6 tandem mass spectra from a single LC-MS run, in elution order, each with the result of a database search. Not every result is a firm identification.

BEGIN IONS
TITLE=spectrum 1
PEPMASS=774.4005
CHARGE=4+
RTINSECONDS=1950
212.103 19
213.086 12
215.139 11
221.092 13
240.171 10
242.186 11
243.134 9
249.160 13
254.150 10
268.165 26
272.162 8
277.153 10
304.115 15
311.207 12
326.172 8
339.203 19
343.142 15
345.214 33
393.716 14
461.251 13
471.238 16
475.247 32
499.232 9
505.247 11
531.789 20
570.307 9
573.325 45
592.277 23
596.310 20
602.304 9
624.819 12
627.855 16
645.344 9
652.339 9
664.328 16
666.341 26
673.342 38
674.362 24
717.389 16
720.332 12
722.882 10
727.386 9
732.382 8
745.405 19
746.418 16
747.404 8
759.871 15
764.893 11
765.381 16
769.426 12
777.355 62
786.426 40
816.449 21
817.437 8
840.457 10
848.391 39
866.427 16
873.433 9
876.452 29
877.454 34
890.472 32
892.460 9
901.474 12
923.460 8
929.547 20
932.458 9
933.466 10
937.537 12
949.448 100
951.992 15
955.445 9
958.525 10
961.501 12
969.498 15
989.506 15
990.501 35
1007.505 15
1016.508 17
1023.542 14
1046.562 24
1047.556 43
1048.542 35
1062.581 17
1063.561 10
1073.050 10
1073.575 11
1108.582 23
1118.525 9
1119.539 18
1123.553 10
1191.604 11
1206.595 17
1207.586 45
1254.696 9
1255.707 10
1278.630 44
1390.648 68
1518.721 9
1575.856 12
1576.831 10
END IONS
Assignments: 345.214 [y3]; 505.247 [y4]; 592.277 [y5]; 720.332 [y6]; 777.355 [y7]; 848.391 [y8]; 949.448 [y9]; 1390.648 [y13]; 1518.721 [y14]; 759.871 [y14^2]; 951.992 [y18^2]; 1016.508 [y19^2]; 1073.050 [y20^2]; 673.342 [b6]; 786.426 [b7]; 393.716 [b7^2]; 475.247 [b8^2]; 1062.581 [b9]; 531.789 [b9^2]; 1191.604 [b10]; 596.310 [b10^2]; 624.819 [b11^2]; 1575.856 [b14]; 1023.542 [b18^2]; 1007.505 [y19-H2O^2]; 666.341 [b12-H2O^2]; 722.882 [b13-H2O^2]; 645.344 [a6]; 254.150 [GTL-H2O internal]; 272.162 [GTL internal]; 343.142 [PNM internal]; 471.238 [KPNM internal]
Rank 1: ALVDHHIYLEGTLLKPNMVTAGQSC(+57.02)PTK isolated at M+1 (99%)
Bond coverage: 16 of 27 | Protein: Fructose-bisphosphate aldolase (pdam_00014194, A0A3M6V532) | Location: 213-240 | Measured neutral mass: 3093.573 Da (M+1 peak)

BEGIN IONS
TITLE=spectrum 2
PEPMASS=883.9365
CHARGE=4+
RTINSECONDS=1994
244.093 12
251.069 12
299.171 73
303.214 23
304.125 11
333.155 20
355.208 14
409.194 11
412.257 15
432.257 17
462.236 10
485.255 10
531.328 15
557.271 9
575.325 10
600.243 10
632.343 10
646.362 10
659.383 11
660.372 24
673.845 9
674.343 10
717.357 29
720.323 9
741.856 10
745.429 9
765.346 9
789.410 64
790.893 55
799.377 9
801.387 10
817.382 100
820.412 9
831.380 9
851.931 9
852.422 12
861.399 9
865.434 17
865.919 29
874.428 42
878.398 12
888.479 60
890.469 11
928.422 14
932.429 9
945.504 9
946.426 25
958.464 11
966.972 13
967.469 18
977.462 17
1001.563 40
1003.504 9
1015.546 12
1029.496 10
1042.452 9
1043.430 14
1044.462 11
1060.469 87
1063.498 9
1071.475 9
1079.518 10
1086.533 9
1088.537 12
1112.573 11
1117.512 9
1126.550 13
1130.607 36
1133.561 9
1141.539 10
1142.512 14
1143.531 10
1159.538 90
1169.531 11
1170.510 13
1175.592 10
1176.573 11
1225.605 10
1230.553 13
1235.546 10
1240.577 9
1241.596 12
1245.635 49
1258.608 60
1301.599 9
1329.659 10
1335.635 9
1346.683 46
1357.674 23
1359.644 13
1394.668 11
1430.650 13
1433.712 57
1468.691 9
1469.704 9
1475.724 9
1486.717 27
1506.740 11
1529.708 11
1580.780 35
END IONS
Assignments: 355.208 [y3]; 557.271 [y5]; 720.323 [y6]; 817.382 [y7]; 409.194 [y7^2]; 946.426 [y8]; 1060.469 [y9]; 1159.538 [y10]; 1258.608 [y11]; 1357.674 [y12]; 1486.717 [y13]; 1029.496 [y20^2]; 1394.668 [y27^2]; 299.171 [b3]; 412.257 [b4]; 575.325 [b5]; 646.362 [b6]; 745.429 [b7]; 945.504 [b9]; 1346.683 [b13]; 673.845 [b13^2]; 1475.724 [b14]; 874.428 [b18^2]; 967.469 [b20^2]; 1088.537 [b22^2]; 799.377 [y7-H2O]; 928.422 [y8-H2O]; 1042.452 [y9-H2O]; 1043.430 [y9-NH3]; 1141.539 [y10-H2O]; 1142.512 [y10-NH3]; 1240.577 [y11-H2O]; 1241.596 [y11-NH3]; 1468.691 [y13-H2O]; 1469.704 [y13-NH3]; 820.412 [y15-NH3^2]; 1086.533 [b11-NH3]; 1329.659 [b13-NH3]; 865.434 [b18-H2O^2]; 865.919 [b18-NH3^2]; 958.464 [b20-H2O^2]; 1079.518 [b22-H2O^2]; 1580.780 [b31-H2O^2]; 244.093 [NE internal]; 462.236 [GQLY internal]; 600.243 [PYSDH internal]; 674.343 [b13^2+i]
Rank 1: IGQLYAVAEASKN(+0.98)ETGGGEGIEVVVNEPYSDHAK (50%) or IGQLYAVAEASKNETGGGEGIEVVVNEPYSDHAK isolated at M+1 (45%)
Protein: Phosphatidylinositol transfer protein N-terminal domain-containing protein (pdam_00010693, A0A3M6T6X0) | Location: 19-52 | Measured neutral mass: 3531.717 Da

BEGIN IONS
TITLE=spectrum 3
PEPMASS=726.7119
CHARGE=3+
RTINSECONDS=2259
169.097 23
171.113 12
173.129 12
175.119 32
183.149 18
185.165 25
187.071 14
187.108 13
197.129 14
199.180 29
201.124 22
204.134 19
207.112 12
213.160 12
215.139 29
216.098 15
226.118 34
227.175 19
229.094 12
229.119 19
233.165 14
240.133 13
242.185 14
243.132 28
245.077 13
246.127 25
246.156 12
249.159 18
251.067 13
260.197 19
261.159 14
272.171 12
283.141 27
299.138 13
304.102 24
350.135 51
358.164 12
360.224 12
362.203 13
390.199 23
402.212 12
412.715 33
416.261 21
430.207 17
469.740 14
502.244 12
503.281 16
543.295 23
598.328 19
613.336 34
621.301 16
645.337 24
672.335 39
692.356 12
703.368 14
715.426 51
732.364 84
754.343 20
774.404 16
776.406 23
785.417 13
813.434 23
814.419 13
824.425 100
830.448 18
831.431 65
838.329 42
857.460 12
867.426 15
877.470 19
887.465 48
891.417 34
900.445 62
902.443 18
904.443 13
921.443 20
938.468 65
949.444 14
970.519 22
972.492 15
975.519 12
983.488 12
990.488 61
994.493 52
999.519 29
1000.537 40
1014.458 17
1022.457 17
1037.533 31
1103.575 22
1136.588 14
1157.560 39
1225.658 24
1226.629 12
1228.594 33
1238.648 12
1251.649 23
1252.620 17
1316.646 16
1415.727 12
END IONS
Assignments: 204.134 [y2]; 360.224 [y4]; 598.328 [y6]; 824.425 [y8]; 412.715 [y8^2]; 938.468 [y9]; 469.740 [y9^2]; 1037.533 [y10]; 1136.588 [y11]; 1251.649 [y12]; 877.470 [y16^2]; 240.133 [b3]; 814.419 [b8]; 187.108 [y2-NH3]; 921.443 [y9-NH3]
Rank 1: AAPANFLEIDVVNPETHGVGK (99%)
Bond coverage: 11 of 20 | Measured neutral mass: 2177.114 Da | Cleavage: one end was not made by the enzyme

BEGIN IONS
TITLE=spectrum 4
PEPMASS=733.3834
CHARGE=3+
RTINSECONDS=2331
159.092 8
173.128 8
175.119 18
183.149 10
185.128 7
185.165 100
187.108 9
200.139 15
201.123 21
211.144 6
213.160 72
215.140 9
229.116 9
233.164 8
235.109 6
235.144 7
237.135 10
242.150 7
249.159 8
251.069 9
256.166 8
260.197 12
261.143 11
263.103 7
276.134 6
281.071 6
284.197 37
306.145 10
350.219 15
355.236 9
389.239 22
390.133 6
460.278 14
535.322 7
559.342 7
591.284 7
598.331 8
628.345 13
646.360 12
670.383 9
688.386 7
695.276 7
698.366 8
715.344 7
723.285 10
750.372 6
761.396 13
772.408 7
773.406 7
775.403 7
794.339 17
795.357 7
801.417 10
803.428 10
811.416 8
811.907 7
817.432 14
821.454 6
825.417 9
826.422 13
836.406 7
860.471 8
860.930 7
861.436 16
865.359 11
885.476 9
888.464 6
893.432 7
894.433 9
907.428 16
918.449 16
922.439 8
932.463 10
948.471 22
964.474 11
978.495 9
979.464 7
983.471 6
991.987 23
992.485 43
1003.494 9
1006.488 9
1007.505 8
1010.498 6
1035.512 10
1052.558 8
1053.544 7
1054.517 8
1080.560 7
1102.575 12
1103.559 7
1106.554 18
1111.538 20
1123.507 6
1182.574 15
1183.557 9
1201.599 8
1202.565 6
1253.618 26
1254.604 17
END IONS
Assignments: 260.197 [y2]; 535.322 [y4]; 860.471 [y7]; 646.360 [y10^2]; 803.428 [y13^2]; 860.930 [y14^2]; 918.449 [y15^2]; 991.987 [y16^2]; 213.160 [b2]; 983.471 [y16-NH3^2]; 185.165 [a2]; 861.436 [y14^2+i]; 992.485 [y16^2+i]
Rank 1: VLFDDNAEFRQPEVFQLK isolated at M+3 (85%) or other (15%)
Bond coverage: 8 of 17 | Measured neutral mass: 2197.128 Da (M+3 peak)

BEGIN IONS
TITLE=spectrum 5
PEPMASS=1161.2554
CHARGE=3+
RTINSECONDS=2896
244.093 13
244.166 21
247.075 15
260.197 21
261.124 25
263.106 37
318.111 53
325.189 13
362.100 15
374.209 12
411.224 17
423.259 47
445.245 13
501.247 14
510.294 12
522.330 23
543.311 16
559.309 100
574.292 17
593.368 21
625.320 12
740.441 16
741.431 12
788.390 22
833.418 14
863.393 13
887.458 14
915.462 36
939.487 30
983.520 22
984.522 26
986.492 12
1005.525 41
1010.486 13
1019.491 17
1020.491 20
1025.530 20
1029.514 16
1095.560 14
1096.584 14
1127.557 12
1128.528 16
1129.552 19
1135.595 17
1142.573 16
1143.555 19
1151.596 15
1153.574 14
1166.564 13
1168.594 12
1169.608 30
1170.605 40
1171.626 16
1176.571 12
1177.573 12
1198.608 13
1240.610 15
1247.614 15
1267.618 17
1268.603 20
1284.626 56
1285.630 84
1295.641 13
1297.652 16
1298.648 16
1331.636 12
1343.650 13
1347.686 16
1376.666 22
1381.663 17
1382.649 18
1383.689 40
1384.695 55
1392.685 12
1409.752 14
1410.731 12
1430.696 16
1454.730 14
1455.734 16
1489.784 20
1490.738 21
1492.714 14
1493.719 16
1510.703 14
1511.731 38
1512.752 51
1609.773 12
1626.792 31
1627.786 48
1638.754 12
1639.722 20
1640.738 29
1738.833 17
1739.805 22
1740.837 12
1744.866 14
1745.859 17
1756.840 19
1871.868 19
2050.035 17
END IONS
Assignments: 559.309 [y5]; 915.462 [y8]; 1029.514 [y9]; 1176.571 [y10]; 1247.614 [y11]; 1376.666 [y12]; 1626.792 [y14]; 2050.035 [y18]; 1025.530 [y18^2]; 1240.610 [y22^2]; 261.124 [b2]; 374.209 [b3]; 445.245 [b4]; 574.292 [b5]; 788.390 [b7]; 887.458 [b8]; 1331.636 [b12]; 1430.696 [b13]; 1609.773 [y14-NH3]; 1177.573 [y10+i]; 1627.786 [y14+i]
Rank 1: YPIAEVDVLSDEVPVQVHLEAFNPC(+57.02)VPLDSK isolated at M+2 (99%)
Bond coverage: 16 of 30 | Protein: Uncharacterized protein (PMEA_00006886, A0AAU9WJ73) | Location: 266-296 | Measured neutral mass: 3480.744 Da (M+2 peak)

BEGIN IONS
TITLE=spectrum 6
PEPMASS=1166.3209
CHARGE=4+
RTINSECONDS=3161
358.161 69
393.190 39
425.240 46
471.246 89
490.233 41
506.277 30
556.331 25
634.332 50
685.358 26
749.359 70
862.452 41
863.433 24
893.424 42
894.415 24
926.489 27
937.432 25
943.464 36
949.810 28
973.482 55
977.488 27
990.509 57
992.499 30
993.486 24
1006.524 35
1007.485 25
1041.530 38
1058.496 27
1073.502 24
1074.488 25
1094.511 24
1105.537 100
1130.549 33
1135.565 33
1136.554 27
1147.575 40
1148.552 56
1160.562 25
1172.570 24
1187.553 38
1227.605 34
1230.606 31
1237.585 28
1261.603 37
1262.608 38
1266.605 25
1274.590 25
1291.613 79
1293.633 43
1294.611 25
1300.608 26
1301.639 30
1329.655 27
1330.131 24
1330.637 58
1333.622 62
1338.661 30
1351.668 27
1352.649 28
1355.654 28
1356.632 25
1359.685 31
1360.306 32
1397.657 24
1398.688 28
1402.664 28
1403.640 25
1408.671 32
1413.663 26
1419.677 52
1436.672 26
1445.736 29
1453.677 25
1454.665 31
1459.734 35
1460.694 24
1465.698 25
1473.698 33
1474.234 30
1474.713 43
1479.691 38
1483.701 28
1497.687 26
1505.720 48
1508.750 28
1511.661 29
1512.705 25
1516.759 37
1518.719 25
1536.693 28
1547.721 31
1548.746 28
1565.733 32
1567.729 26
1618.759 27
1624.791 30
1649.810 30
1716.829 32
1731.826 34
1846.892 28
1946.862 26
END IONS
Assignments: 393.190 [y3]; 506.277 [y4]; 634.332 [y5]; 749.359 [y6]; 862.452 [y7]; 990.509 [y8]; 1105.537 [y9]; 1291.613 [y10]; 1419.677 [y11]; 1547.721 [y12]; 1618.759 [y13]; 1731.826 [y14]; 1846.892 [y15]; 973.482 [y16^2]; 1453.677 [y24^2]; 1567.729 [y26^2]; 1230.606 [y31^3]; 471.246 [b4]; 1300.608 [b12]; 1041.530 [y9-CH4SO]; 1274.590 [y10-NH3]; 1402.664 [y11-NH3]; 1058.496 [y18-H2O^2]; 1508.750 [b14-H2O]; 1398.688 [b25-H2O^2]; 1548.746 [b28-NH3^2]; 358.161 [LED internal]
Rank 1: ILEDLGAQMEEALILDNKYTEHSTVDLAQQWDQLDQLAM(+15.99)R isolated at M+2 (65%) or ILEDLGAQMEEALILDN(+0.98)KYTEHSTVDLAQQWDQLDQLAM(+15.99)R isolated at M+1 (25%)
Measured neutral mass: 4661.254 Da (M+2 peak)

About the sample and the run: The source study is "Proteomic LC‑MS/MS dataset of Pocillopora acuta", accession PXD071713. The sample analysed here came from Pocillopora acuta. Sample conditions: material: whole larvae (pool of 10); time: stage 4 settler. Enzyme used for proteolysis: trypsin. The mass spectrometer used was Q Exactive HF, with HCD as the fragmentation method.